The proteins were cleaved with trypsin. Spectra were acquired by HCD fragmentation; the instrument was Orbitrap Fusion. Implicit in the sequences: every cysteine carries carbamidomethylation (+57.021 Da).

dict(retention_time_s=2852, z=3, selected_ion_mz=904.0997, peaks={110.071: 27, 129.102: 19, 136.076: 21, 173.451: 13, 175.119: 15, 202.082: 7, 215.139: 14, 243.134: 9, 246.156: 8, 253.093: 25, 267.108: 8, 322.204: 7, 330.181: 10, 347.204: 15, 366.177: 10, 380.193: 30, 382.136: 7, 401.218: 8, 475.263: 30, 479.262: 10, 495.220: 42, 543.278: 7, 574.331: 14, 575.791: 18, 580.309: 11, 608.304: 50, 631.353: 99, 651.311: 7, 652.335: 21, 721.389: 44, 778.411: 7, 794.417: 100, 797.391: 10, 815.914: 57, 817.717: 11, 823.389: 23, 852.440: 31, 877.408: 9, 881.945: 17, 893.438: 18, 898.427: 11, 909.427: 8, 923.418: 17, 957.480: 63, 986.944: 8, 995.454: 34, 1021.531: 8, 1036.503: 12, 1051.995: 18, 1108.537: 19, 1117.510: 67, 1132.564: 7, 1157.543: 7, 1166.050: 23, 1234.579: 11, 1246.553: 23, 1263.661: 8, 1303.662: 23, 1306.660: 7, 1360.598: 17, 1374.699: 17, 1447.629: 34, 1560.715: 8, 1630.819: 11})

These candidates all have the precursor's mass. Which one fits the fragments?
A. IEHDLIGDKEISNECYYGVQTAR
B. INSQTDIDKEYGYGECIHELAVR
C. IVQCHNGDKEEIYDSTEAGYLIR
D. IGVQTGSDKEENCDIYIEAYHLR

Result: A, IEHDLIGDKEISNECYYGVQTAR. How many b and y ions does each candidate match? 31 for A, 1 for B, 1 for C and 2 for D.

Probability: 0.99
Identified fragments: y1 = 175.119, y2 = 246.156, y3 = 347.204, y4 = 475.263, y5 = 574.331, y6 = 631.353, y7 = 794.417, y8 = 957.480, y9 = 1117.510, y10 = 1246.553, y11 = 1360.598, y12 = 1447.629, y13 = 1560.715, y15++ = 909.427, y17++ = 995.454, y18++ = 1051.995, y19++ = 1108.537, y20++ = 1166.050, y21++ = 1234.579, y21+++ = 823.389, b2 = 243.134, b3 = 380.193, b4 = 495.220, b5 = 608.304, b6 = 721.389, b7 = 778.411, b8 = 893.438, b9 = 1021.531, b10++ = 575.791, b11 = 1263.661, b14++ = 797.391, b15++ = 877.408, y3-NH3 = 330.181, y17-NH3++ = 986.944, y20-NH3++ = 1157.543, b10-H2O = 1132.564, a2 = 215.139, a5 = 580.309, precursor-NH3+++ = 898.427, int. SN = 202.082, int. HD = 253.093, int. EH = 267.108, int. HDL = 366.177, int. EHD = 382.136, int. HDLI = 479.262, Imm-H = 110.071, Imm-Y = 136.076